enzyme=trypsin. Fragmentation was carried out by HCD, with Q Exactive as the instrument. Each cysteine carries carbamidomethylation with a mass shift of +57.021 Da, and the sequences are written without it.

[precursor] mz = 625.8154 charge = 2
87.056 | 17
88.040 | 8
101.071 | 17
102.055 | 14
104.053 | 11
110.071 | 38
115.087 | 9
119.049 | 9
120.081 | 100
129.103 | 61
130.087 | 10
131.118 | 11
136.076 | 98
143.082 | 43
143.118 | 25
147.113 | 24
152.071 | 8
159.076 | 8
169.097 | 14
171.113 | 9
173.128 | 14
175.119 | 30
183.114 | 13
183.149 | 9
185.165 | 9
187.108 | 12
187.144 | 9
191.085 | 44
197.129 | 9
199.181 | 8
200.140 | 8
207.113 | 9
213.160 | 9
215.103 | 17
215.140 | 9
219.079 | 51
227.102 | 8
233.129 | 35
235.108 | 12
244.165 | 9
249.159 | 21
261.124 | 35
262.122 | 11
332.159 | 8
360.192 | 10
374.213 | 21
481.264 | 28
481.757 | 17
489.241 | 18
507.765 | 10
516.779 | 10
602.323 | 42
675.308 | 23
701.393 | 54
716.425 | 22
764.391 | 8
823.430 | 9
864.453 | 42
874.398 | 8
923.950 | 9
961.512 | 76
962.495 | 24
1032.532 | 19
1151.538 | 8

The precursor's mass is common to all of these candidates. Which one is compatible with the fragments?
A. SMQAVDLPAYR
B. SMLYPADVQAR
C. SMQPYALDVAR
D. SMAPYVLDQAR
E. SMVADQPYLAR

Selected: D, SMAPYVLDQAR.

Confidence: very strong, 99%
Ion assignments: 175.119 (y1) | 374.213 (y3) | 489.241 (y4) | 602.323 (y5) | 701.393 (y6) | 864.453 (y7) | 961.512 (y8) | 481.264 (y8^2+) | 1032.532 (y9) | 516.779 (y9^2+) | 219.079 (b2) | 507.765 (y9-18^2+) | 191.085 (a2) | 262.122 (a3) | 169.097 (int. AP) | 185.165 (int. VL-28) | 213.160 (int. VL) | 233.129 (int. PY-28) | 261.124 (int. PY) | 332.159 (int. APY) | 360.192 (int. PYV) | 88.040 (immonium D) | 101.071 (immonium Q) | 104.053 (immonium M) | 136.076 (immonium Y)